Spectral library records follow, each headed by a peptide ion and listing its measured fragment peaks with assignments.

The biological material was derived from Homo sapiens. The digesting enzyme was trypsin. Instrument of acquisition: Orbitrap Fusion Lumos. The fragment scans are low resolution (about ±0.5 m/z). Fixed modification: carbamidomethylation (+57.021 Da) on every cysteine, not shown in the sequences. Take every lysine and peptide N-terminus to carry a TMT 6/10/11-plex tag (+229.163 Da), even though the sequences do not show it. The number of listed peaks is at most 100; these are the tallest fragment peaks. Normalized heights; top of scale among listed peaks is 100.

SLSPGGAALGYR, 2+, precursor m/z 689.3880
229.36 : 2
230.16 : 4
239.08 : 1
247.19 : 1
285.21 : 2
287.18 : 1
289.29 : 2
299.36 : 2
301.29 : 1
307.20 : 7
317.19 : 8 b(1)
350.42 : 2
356.42 : 2
359.21 : 2
400.15 : 3
402.38 : 4 a(2)
405.10 : 9
412.54 : 2
419.20 : 2
430.35 : 12 b(2)
448.92 : 4
489.53 : 6 a(3)
499.43 : 6 b(3)-18
505.40 : 3
508.17 : 4 y(4)
509.05 : 3
517.32 : 19 b(3)
543.37 : 7
547.30 : 5
569.47 : 7
619.49 : 11
655.29 : 18
657.41 : 15
658.50 : 16
669.24 : 23
670.30 : 28
671.60 : 100 b(5)
679.38 : 19
680.38 : 79 p-18^2+
707.71 : 12 y(7)
728.60 : 2 b(6)
739.31 : 2
764.76 : 4
799.43 : 3 b(7)
802.24 : 2
807.29 : 1
842.53 : 2 a(8)
846.45 : 1
860.00 : 1
861.56 : 30 y(9)
862.37 : 2 y(9) M+1
870.54 : 10 b(8)
930.48 : 2
948.52 : 16 y(10)
983.12 : 5
983.94 : 4
1016.30 : 1
1037.49 : 1
1040.43 : 4
1041.22 : 1
1043.30 : 1
1061.71 : 11 y(11)
1070.72 : 2
1071.94 : 3
1130.25 : 1
1148.51 : 5
1203.76 : 4 b(11)
1220.44 : 2
1221.63 : 7
1222.65 : 9
1223.67 : 8
1249.53 : 1
Reliability: 99%